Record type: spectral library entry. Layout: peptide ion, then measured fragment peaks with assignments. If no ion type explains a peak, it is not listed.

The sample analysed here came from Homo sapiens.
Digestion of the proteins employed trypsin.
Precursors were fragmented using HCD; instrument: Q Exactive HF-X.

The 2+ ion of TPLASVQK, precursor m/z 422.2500
> 70.066/15.4 "imm P"
> 72.081/25.7 "imm V"
> 74.061/3.9 "a1"
> 84.045/4.6 "imm Q-NH3"
> 84.081/7.8 "imm K-NH3"
> 86.097/100.0 "imm L/I"
> 101.071/4.8 "imm Q"
> 129.102/13.4 "y1-H2O"
> 130.086/7.9 "y1-NH3"
> 147.113/13.8 "y1"
> 171.113/6.3 "a2"
> 199.107/3.0 "b2"
> 371.727/8.0 "y7++"
> 532.308/4.8 "y5"
> 645.392/3.6 "y6"
Probability correct: 98%